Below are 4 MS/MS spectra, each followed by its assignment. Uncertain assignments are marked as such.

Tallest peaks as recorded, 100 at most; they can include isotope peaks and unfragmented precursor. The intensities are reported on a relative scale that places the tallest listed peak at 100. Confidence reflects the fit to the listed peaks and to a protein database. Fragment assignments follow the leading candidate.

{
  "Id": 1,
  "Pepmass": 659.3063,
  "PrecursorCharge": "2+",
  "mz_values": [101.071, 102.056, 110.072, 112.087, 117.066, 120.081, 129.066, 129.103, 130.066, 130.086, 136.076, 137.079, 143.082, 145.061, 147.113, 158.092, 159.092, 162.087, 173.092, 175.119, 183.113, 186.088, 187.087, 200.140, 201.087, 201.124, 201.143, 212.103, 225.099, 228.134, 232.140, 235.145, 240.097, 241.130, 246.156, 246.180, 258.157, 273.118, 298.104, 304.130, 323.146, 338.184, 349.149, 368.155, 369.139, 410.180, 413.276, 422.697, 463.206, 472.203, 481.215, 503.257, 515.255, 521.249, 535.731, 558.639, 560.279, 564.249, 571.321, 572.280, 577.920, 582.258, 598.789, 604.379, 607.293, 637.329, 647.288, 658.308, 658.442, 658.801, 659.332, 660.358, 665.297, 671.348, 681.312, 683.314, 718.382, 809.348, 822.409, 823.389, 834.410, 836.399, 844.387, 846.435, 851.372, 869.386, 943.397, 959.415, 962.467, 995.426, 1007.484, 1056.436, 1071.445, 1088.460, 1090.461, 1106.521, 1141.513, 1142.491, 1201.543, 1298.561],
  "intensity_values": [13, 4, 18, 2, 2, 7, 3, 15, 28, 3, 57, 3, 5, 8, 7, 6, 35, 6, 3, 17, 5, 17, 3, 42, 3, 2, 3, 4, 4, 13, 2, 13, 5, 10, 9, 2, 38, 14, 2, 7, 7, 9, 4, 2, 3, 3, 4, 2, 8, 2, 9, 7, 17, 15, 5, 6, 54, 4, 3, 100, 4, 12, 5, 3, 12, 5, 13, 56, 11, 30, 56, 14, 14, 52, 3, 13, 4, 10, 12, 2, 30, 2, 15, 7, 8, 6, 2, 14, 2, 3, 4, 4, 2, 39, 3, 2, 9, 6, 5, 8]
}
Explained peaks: 175.119 y1, 521.249 y4, 844.387 y6, 422.697 y6++, 959.415 y7, 1088.460 y8, 1201.543 y9, 228.134 b2, 472.203 b4, 158.092 y1-NH3, 535.731 y8-H2O++, 200.140 a2, 102.056 immonium E, 110.072 immonium H, 112.087 immonium R-NH3, 159.092 immonium W, 201.143 a2 isotope
ID: NIEDWHSC[Carbamidomethyl]VR at M+2 [probable, 90%]

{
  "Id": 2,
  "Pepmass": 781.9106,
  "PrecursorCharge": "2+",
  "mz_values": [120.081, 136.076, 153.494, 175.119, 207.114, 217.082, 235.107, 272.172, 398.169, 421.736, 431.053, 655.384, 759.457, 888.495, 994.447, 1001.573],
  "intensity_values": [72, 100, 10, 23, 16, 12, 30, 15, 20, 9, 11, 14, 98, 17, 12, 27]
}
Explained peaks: 175.119 y1, 759.457 y6, 888.495 y7, 1001.573 y8, 235.107 b2, 398.169 b3, 207.114 a2, 120.081 immonium F, 136.076 immonium Y
ID: SFYYLEPFLNLR at M+1 [secure, 99%]

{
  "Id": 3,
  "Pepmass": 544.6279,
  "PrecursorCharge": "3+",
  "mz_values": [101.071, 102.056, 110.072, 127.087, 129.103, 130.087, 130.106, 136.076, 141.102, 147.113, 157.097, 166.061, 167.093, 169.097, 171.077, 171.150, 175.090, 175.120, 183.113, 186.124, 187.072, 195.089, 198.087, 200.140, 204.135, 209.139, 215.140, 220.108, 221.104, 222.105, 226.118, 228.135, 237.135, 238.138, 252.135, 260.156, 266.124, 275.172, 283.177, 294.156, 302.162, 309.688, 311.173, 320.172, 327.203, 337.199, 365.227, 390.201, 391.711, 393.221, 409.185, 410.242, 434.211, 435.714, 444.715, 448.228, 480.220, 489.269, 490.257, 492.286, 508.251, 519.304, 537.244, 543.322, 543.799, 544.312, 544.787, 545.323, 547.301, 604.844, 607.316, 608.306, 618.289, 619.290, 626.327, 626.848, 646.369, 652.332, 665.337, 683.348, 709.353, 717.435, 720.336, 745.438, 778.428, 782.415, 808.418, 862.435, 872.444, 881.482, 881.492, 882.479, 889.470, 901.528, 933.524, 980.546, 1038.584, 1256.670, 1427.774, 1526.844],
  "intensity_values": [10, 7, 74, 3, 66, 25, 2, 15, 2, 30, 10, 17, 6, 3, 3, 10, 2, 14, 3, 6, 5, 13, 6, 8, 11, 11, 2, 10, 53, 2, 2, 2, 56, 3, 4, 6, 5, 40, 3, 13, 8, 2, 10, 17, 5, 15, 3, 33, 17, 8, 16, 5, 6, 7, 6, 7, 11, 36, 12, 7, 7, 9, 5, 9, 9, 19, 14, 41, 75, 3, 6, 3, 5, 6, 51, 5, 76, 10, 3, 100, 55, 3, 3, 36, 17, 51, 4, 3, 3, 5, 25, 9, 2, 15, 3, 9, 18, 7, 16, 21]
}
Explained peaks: 147.113 y1, 204.135 y2, 275.172 y3, 390.201 y4, 489.269 y5, 626.327 y6, 683.348 y7, 782.415 y8, 391.711 y8++, 881.482 y9, 980.546 y10, 237.135 b2, 652.332 b5, 129.103 y1-H2O, 130.087 y1-NH3, 186.124 y2-H2O, 665.337 y7-H2O, 209.139 a2, 294.156 internal VGH, 327.203 internal NLV, 409.185 internal GHVD, 110.072 immonium H, 130.106 y1-H2O isotope, 238.138 b2 isotope
ID: VHM[Carbamidomethyl]NLVVVGHVDAGK [uncertain, 45%] / [Carbamidomethyl]-VHMNLVVVGHVDAGK [outside chance, 35%]
The peaks do not settle the modification site.

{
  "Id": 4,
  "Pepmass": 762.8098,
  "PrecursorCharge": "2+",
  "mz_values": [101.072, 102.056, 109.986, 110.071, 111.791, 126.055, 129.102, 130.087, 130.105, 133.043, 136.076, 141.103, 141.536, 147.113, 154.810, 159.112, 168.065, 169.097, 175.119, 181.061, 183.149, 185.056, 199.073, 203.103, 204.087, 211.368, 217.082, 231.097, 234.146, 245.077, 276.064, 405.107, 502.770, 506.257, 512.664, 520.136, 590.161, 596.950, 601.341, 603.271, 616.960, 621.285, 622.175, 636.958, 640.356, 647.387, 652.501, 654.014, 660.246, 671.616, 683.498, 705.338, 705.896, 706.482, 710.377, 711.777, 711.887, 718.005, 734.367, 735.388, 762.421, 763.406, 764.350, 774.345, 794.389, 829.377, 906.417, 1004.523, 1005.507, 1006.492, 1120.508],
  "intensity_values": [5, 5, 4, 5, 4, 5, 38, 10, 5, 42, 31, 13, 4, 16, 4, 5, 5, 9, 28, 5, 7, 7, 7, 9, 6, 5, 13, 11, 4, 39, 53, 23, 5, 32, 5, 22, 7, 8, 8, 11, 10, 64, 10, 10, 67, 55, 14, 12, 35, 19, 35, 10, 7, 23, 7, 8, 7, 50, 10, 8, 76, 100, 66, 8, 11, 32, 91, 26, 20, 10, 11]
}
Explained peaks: 147.113 y1, 234.146 y2, 506.257 y5, 621.285 y6, 734.367 y7, 906.417 y9, 1120.508 y11, 245.077 b2, 405.107 b3, 520.136 b4, 129.102 y1-H2O, 130.087 y1-NH3, 603.271 y6-H2O, 217.082 a2, 102.056 immonium E, 133.043 immonium C(cam), 130.105 y1-H2O isotope
ID: DEC[Carbamidomethyl]DVGDIN[Deamidated]GNTSK [secure, 99%]

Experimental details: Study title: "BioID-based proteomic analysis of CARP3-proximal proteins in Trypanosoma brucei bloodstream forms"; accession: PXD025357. Derived from Trypanosoma brucei. Protein cleavage by trypsin. The mass spectrometer was Q Exactive. The software merged each recognised isotope cluster into one peak at charge 1.